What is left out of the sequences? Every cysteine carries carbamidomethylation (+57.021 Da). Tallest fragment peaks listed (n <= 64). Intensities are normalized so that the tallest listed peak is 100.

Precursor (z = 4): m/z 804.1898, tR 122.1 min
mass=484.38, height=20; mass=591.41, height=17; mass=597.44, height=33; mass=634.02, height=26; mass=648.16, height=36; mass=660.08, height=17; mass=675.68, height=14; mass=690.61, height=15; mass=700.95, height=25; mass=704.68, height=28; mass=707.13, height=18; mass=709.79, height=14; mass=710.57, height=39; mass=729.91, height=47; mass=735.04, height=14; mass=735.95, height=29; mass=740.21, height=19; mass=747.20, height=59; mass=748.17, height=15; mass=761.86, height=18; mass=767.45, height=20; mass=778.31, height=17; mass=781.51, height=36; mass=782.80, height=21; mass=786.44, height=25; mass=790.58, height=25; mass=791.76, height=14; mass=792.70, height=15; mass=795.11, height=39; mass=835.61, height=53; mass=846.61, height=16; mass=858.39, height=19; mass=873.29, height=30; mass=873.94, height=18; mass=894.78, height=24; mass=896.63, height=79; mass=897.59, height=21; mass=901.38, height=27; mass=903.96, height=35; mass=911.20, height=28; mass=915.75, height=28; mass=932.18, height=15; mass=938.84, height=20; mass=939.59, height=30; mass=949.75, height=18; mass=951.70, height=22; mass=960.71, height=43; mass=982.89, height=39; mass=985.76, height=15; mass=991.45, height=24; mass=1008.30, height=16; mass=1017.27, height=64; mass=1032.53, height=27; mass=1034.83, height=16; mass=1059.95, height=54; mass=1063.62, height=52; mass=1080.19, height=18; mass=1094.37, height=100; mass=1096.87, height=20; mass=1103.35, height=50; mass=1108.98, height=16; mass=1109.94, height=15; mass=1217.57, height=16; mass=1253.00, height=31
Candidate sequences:
  IEQVHDK(+8)PLIILDGAHNSESIDALIDTIK(+8), probability 99%
Calculated monoisotopic mass: 3212.7264 Da
Precursor error: +1.2 ppm
Share of listed intensity explained: 53%
Bonds covered: 16 of 28
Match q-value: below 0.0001
Taxon: Staphylococcus aureus
Precursor neutral mass: 3212.730 Da
Residues the ladder does not order: I1-V4, H5-K7, P8-I10, N17-E19, D26-K29
Interpreted peaks: 484.38 = y4; 597.44 = y5; 648.16 = b11^2+; 704.68 = b12^2+; 710.57 = y6; 781.51 = y7; 782.80 = y14^2+; 786.44 = y22^3+; 790.58 = b14^2+; 835.61 = b23^3+; 846.61 = y16^2+; 858.39 = b7; 873.29 = b24^3+; 894.78 = b16^2+; 896.63 = y8; 897.59 = y8 M+1; 903.96 = y17^2+; 915.75 = y25^3+; 951.70 = b17^2+ or y18-H2O^2+; 960.71 = y18^2+; 1017.27 = y19^2+; 1059.95 = b19^2+; 1094.37 = b20-H2O^2+; 1096.87 = y10; 1103.35 = b20^2+; 1217.57 = b22^2+; 1253.00 = b23^2+

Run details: The sample material stems from Staphylococcus aureus subsp. aureus str. Newman. enzyme=trypsin. Precursor fragmentation: CID. Fragment tolerance: 0.5 m/z.